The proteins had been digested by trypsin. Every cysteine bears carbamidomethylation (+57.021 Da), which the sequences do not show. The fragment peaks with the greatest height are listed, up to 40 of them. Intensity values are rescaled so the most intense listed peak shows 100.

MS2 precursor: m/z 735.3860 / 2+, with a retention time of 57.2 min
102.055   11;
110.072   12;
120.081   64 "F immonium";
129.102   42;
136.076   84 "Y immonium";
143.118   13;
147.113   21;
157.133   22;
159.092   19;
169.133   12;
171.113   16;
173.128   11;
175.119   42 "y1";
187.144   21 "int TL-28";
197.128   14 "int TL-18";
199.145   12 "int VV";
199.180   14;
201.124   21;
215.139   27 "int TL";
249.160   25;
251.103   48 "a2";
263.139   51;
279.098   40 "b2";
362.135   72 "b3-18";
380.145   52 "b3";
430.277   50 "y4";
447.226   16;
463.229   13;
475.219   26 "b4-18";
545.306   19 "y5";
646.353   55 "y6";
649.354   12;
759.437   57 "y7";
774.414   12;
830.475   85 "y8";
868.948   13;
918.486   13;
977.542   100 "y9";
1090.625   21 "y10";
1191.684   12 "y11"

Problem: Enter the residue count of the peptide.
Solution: The peptide is 13 residues long.

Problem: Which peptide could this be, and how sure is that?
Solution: DYTLFALTDGVVR (very high)

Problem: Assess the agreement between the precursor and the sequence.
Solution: The error is +0.9 ppm, given a calculated m/z of 735.3854.

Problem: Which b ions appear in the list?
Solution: b2 and b3.